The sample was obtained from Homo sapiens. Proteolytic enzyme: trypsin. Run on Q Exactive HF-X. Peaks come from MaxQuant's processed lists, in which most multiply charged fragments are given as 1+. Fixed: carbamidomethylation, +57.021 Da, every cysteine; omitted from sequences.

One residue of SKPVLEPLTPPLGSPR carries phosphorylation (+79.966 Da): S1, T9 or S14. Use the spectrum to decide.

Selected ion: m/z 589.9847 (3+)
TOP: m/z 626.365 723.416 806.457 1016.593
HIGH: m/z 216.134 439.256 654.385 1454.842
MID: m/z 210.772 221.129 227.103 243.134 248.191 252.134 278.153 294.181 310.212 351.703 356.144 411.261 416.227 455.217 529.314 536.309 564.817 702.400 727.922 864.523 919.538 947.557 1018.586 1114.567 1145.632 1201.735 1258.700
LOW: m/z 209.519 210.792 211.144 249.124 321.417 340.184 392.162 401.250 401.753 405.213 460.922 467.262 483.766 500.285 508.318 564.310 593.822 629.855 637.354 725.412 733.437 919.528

The peptide is SKPVLEPLT[Phospho]PPLGSPR, with the modification on T9. A modification at T9 accounts for y4 at 416.227, y6 at 626.365 and y7 at 723.416, whereas one at S14 does not. Judged by b2 at 216.134, b6 at 654.385 and y10 at 1114.567, the fit is to T9 and not to S1.

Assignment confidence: very high
Marked peaks:
211.144	int. PL
216.134	b2
227.103	int. EP
243.134	int. LE
310.212	int. PVL
392.162	int. PLT[Phospho]
416.227	y4
439.256	int. PVLE
508.318	b5-NH3
529.314	y5
536.309	int. PVLEP
626.365	y6
637.354	b6-NH3
654.385	b6
723.416	y7
727.922	y14-H3PO4++
806.457	y8-H3PO4
864.523	b8
919.538	y9-H3PO4
947.557	b9-H3PO4
1016.593	y10-H3PO4
1114.567	y10
1145.632	y11-H3PO4
1454.842	y14-H3PO4